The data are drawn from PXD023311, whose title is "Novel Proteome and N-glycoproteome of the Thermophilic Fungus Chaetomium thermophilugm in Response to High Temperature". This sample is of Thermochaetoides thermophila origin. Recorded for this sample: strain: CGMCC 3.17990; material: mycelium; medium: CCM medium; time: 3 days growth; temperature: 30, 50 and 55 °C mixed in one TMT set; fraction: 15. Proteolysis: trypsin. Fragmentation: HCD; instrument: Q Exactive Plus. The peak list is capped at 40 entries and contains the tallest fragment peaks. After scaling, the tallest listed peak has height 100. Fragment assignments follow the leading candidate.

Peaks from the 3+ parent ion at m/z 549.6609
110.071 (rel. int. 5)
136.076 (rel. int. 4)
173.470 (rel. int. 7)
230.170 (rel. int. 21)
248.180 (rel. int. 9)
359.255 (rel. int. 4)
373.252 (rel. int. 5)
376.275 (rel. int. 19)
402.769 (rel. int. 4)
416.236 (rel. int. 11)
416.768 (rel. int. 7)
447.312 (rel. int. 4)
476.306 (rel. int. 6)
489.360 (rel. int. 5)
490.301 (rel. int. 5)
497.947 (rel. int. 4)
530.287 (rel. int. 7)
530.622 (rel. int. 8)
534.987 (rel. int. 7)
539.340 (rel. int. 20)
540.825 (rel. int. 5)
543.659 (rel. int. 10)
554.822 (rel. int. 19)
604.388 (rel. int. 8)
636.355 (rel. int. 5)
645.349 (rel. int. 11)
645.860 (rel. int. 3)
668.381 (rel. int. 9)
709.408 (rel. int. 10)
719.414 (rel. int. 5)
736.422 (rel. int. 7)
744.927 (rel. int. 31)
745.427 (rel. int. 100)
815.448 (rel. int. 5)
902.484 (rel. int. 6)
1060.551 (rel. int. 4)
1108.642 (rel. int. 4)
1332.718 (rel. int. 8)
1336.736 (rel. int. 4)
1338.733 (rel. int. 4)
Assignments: 376.275 [y1 +K[TMT6plex]]; 539.340 [y2 +Y]; 668.381 [y3 +E]; 815.448 [y4 +F]; 902.484 [y5 +S]; 1060.551 [y7 +GT]; 373.252 [b3++ +[TMT6plex]-K[TMT6plex]GT]; 416.768 [b4++ +S]; 490.301 [b5++ +F]; 1108.642 [b6 +E]; 554.822 [b6++]; 636.355 [b7++ +Y]; 543.659 [p-H2O+++]; 136.076 [imm. Y]; 230.170 [whole tag]
Possible peptides: {"[TMT6plex]-K[TMT6plex]GTSFEYK[TMT6plex]": "almost certain, 99%"}
Mods: a TMT 6/10/11-plex tag on the N-terminus, a TMT 6/10/11-plex tag on K1 and a TMT 6/10/11-plex tag on K8 | Molecular formula: C68[13C]12H126N13[15N]3O20 | Calculated mass: 1645.9648 Da | Precursor mass error: -2.4 ppm | Intensity explained: 34% | Bonds covered: 6 of 7 | From protein: Glucoamylase (CTHT_0002240, G0RZA2) | Location: 622-629 | Species: Chaetomium thermophilum | Measured neutral mass: 1645.961 Da